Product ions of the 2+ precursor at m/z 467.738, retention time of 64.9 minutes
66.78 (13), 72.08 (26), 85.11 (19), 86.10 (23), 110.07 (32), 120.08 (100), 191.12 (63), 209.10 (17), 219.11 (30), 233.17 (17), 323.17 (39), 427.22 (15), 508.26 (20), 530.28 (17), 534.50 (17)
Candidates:
1) AFAHFRW (prob. 95%)
Molecular formula: C47H59N13O8
Monoisotopic mass: 933.4610 Da
Intensity explained: 67%
Backbone bonds with an ion: 3 of 6
Residues whose order the peaks leave open: A1-F2, F5-W7
Marked peaks: imm. H at 110.07, imm. F at 120.08, a2 at 191.12, AH internal at 209.10, b2 at 219.11, y4++ at 323.17, y3 at 508.26

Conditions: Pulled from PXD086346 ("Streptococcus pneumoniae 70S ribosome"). The sample was prepared from Streptococcus pneumoniae TIGR4. Conditions of this sample: strain: TIGR4; material: purified 70S ribosome; extract: in-gel trypsin digest, three gel slices. The peptides result from digestion with trypsin. Instrument: Q Exactive HF.